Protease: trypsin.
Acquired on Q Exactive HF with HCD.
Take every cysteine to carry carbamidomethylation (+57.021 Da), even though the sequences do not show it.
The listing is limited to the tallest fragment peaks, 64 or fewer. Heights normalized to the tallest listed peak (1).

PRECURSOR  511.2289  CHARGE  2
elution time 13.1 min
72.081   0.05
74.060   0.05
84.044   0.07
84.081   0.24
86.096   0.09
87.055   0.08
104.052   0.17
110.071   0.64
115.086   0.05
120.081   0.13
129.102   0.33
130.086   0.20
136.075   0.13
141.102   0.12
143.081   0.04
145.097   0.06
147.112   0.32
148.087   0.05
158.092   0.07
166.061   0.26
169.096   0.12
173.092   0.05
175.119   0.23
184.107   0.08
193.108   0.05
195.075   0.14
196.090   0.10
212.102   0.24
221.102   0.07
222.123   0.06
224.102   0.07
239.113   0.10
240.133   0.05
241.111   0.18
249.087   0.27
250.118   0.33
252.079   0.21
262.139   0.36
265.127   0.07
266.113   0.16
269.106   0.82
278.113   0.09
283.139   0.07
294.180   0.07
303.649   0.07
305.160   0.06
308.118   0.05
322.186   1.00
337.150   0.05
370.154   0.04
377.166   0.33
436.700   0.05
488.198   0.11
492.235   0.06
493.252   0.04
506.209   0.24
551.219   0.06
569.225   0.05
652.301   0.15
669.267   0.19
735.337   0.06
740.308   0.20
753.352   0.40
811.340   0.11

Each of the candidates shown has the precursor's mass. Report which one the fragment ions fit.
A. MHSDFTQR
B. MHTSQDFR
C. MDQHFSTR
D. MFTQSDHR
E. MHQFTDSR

Final answer: B, MHTSQDFR.

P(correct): 0.99
Fragment ions:
- y2+, 322.186
- b2+, 269.106
- imm H, 110.071
- y6+, 753.352
- y1+, 175.119
- a2+, 241.111
- imm M, 104.052
- y5+, 652.301
- imm F, 120.081
- y4++, 283.139
- imm Q-NH3, 84.044
- y1-NH3+, 158.092
- y6-H2O+, 735.337
- y2-NH3+, 305.160
- imm T, 74.060
- y7-H2O++, 436.700
- b3+, 370.154